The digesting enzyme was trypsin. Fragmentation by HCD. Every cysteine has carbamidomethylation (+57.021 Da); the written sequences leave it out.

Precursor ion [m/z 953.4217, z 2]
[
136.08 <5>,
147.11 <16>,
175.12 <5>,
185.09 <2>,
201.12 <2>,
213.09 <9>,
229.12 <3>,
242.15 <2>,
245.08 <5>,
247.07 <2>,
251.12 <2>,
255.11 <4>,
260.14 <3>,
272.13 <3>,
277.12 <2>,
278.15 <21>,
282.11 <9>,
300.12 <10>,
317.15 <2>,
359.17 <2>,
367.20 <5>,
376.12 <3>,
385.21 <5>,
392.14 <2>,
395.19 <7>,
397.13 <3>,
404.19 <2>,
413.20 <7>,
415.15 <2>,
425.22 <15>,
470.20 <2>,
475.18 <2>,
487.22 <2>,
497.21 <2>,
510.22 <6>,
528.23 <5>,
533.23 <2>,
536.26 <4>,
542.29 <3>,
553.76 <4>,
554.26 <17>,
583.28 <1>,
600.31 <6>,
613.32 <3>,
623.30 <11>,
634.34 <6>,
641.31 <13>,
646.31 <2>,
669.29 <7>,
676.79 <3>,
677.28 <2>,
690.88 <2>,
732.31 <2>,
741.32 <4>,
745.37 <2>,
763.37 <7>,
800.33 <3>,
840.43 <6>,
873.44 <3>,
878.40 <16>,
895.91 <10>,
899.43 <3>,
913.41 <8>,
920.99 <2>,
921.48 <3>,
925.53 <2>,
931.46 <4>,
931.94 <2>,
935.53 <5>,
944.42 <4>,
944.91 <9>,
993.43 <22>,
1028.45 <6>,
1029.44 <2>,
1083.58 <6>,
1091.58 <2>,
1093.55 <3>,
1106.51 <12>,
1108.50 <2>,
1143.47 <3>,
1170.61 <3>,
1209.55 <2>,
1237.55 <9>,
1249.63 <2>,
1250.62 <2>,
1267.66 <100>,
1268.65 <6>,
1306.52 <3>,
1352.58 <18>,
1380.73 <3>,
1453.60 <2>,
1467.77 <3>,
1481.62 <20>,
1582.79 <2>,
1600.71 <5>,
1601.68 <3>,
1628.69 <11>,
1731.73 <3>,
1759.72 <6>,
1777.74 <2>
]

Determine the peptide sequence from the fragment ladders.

A precursor at m/z 953.4217 with charge 2+ means a neutral mass of 1904.829 Da.

y ladder as read from the C-terminus, with water plus a proton (19.018) as the base:
y1 147.11: +128.09 = K
y2 278.15: +131.04 = M
y3 425.22: +147.07 = F
y4 554.26: +129.04 = E
y5 669.29: +115.03 = D
y6 800.33: +131.04 = M
y7 913.41: +113.08 = L/I
y8 1028.45: +115.04 = D
y9 1143.47: +115.02 = D
y10 1306.52: +163.05 = Y
Last y -> MH+ (whole peptide): 599.32 = residues not identified by this step

In the b series, reading runs from the N-terminus and begins at a proton (1.007):
b2 272.13: +271.12 = a mass that would fit D + R
b3 359.17: +87.04 = S
b4 487.22: +128.05 = Q
b5 600.31: +113.09 = L/I
b6 763.37: +163.06 = Y
b7 878.40: +115.03 = D
b8 993.43: +115.03 = D
b9 1106.51: +113.08 = L/I
b10 1237.55: +131.04 = M
b11 1352.58: +115.03 = D
b12 1481.62: +129.04 = E
b13 1628.69: +147.07 = F
b14 1759.72: +131.03 = M
Whole peptide (MH+, less water) minus the last b ion: 128.11 = K

Result: [271.12]SQLYDDLMDEFMK, incomplete where a mass is shown. I and L are not distinguished.

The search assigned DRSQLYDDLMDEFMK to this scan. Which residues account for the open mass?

271.12 Da is DR, whose residues add up to 271.128.
Its calculated mass is 1904.828 Da, and the precursor gives 1904.829.

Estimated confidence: 99%
Ions assigned:
ion	m/z
immonium Y	136.08
y1	147.11
int(DL-CO)	201.12
int(DL)	229.12
int(QL)	242.15
int(DE)	245.08
int(MD)	247.07
b2-NH3	255.11
y2-H2O	260.14
b2	272.13
int(EF)	277.12
y2	278.15
b3	359.17
int(MDE)	376.12
int(DEF)	392.14
y3	425.22
b4-NH3	470.20
int(DDLM)	475.18
b4	487.22
b8(2+)	497.21
y4-H2O	536.26
b9(2+)	553.76
y4	554.26
b5-NH3	583.28
b5	600.31
y5	669.29
b11(2+)	676.79
b12-H2O(2+)	732.31
b12(2+)	741.32
b6-H2O	745.37
b6	763.37
y6	800.33
b7	878.40
y14(2+)	895.91
y7	913.41
p-H2O(2+)	944.42
p-NH3(2+)	944.91
b8	993.43
y8	1028.45
b9	1106.51
y9	1143.47
a10	1209.55
b10	1237.55
y10	1306.52
b11	1352.58
b12	1481.62
b13	1628.69
a14	1731.73
b14	1759.72